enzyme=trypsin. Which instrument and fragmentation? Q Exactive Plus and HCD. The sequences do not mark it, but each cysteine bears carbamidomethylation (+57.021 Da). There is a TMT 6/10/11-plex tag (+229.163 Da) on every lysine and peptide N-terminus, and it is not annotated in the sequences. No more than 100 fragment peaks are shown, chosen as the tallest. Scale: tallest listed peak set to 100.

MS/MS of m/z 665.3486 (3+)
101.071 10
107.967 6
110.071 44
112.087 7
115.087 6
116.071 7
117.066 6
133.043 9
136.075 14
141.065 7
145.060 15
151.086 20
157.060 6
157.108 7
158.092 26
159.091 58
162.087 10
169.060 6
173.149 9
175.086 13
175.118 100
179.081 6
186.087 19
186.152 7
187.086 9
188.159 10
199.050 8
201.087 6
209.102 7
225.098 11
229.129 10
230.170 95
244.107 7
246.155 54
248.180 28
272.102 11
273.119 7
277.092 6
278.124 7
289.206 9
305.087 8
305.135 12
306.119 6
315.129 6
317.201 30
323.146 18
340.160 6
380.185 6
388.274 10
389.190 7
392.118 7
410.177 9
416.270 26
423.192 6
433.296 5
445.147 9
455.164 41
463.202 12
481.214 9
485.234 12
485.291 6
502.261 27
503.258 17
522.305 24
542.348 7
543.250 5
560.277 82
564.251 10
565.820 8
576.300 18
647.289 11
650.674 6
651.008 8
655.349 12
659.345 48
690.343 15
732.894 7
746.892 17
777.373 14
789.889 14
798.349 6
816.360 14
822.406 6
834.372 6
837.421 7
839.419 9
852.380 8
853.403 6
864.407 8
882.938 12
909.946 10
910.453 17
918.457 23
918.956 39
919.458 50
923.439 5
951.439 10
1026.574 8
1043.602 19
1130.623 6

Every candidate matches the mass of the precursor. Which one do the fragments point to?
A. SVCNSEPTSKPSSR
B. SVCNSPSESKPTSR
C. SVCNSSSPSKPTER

The answer is SVCNSSSPSKPTER, option C.

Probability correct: 0.99
Ion assignments: Imm-R-NH3 (112.087), Imm-C(cam) (133.043), y1-H2O (157.108), y1-NH3 (158.092), y1 (175.118), tag ion (230.170), a1 (289.206), b1 (317.201), a2 (388.274), b2 (416.270), y4-NH3 (485.234), y4 (502.261), y7(2+) (522.305), int PSK (542.348), y8(2+) (565.820), b3 (576.300), precursor-H2O(3+) (659.345), b4 (690.343), b10(2+) (746.892), b5 (777.373), y12(2+) (789.889), y13(2+) (839.419), b6 (864.407), a7 (923.439), b7 (951.439), y7-NH3 (1026.574), y7 (1043.602)